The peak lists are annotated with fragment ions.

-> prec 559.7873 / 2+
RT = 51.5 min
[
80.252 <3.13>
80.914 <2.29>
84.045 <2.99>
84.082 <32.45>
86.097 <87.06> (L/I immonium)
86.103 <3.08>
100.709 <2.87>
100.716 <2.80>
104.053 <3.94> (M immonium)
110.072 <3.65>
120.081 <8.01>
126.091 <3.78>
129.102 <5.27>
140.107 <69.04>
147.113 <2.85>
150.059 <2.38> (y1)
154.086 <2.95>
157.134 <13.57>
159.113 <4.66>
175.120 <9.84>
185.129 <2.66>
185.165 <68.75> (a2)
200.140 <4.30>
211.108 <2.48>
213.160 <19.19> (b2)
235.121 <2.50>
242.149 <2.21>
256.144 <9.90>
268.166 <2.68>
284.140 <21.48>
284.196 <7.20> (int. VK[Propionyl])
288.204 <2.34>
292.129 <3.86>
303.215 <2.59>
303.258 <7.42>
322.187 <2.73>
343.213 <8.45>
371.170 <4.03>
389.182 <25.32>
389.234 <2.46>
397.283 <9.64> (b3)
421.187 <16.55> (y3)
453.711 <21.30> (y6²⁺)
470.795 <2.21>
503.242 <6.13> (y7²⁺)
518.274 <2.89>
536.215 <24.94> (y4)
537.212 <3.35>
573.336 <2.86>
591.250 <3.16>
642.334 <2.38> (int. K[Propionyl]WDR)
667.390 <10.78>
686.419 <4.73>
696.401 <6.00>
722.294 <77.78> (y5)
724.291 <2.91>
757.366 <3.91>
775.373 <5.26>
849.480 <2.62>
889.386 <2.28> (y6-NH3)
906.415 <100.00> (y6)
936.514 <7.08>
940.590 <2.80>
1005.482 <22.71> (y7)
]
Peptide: IVK[Propionyl]WDRDM (90%)
Calculated monoisotopic mass: 1117.5590 Da
Precursor mass error: +0.9 ppm
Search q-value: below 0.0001
Protein: Beta-2-microglobulin (B2M, P61769)
Protein positions: 112-119
Taxon: Homo sapiens
Order not fixed by the main ion series: R6-D7

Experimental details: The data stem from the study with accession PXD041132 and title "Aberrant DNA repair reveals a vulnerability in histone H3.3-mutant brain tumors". The specimen is from Homo sapiens. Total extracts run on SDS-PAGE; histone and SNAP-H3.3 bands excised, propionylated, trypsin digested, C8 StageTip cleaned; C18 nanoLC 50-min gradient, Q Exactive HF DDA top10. Sample conditions: strain: U2OS; material: cells (histone gel bands from total extract). The sample was digested using trypsin. These are HCD spectra acquired on Q Exactive HF.